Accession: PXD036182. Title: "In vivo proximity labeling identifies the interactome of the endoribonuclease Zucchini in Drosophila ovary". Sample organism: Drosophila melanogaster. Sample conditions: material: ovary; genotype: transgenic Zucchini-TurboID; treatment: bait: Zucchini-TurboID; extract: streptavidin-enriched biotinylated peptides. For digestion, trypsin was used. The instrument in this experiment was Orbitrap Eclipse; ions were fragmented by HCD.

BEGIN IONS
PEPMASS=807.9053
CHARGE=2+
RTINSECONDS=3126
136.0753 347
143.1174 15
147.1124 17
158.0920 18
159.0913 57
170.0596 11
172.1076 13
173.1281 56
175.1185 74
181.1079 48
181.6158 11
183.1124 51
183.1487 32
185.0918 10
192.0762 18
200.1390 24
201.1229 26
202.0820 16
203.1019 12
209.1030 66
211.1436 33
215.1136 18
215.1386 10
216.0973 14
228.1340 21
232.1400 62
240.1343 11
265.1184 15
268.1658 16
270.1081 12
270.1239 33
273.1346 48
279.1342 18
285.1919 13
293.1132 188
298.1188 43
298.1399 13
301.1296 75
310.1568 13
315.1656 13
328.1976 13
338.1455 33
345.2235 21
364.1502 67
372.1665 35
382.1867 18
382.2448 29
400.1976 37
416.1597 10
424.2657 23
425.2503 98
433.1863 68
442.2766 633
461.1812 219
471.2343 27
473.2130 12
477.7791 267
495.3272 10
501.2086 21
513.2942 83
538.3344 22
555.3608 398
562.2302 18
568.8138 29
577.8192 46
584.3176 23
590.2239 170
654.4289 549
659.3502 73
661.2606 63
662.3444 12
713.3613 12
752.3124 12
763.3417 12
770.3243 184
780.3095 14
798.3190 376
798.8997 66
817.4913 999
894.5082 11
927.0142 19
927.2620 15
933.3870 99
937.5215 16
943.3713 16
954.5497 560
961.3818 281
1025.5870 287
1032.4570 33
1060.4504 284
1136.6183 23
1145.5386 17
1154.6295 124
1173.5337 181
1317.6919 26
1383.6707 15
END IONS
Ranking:
- (-17.03)-QWYEAHYVLPLGR (99%)
Modified residues: cyclisation to pyroglutamate on the N-terminus; Monoisotopic mass: 1613.7991 Da; Mass error: -1.9 ppm; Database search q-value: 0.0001; Protein's organism: Drosophila melanogaster
Marked peaks: 175.1185 is y1 +R; 232.1400 is y2 +G; 345.2235 is y3 +L; 442.2766 is y4 +P; 555.3608 is y5 +L; 654.4289 is y6 +V; 817.4913 is y7 +Y; 954.5497 is y8 +H; 477.7791 is y8 2+; 1025.5870 is y9 +A; 513.2942 is y9 2+; 1154.6295 is y10 +E; 577.8192 is y10 2+; 1317.6919 is y11 +Y; 659.3502 is y11 2+; 298.1188 is b2 +(-17.03)-QW; 461.1812 is b3 +Y; 590.2239 is b4 +E; 661.2606 is b5 +A; 798.3190 is b6 +H; 961.3818 is b7 +Y; 1060.4504 is b8 +V; 1173.5337 is b9 +L; 1383.6707 is b11 +PL; 158.0920 is y1-NH3; 215.1136 is y2-NH3; 328.1976 is y3-NH3; 424.2657 is y4-H2O; 425.2503 is y4-NH3; 538.3344 is y5-NH3; 937.5215 is y8-NH3; 1136.6183 is y10-H2O; 568.8138 is y10-H2O 2+; 780.3095 is b6-H2O; 943.3713 is b7-H2O; 270.1239 is a2; 433.1863 is a3; 562.2302 is a4; 770.3243 is a6; 933.3870 is a7; 1032.4570 is a8; 1145.5386 is a9; 798.8997 is precursor-H2O 2+; 181.1079 is internal AH-CO; 183.1487 is internal LP-CO; 209.1030 is internal AH; 211.1436 is internal LP; 265.1184 is internal YE-CO; 268.1658 is internal PLG; 273.1346 is internal HY-CO; 293.1132 is internal YE; 301.1296 is internal HY; 338.1455 is internal EAH; 364.1502 is internal YEA; 372.1665 is internal AHY; 400.1976 is internal HYV; 471.2343 is internal AHYV; 501.2086 is internal YEAH; 136.0753 is immonium Y; 159.0913 is immonium W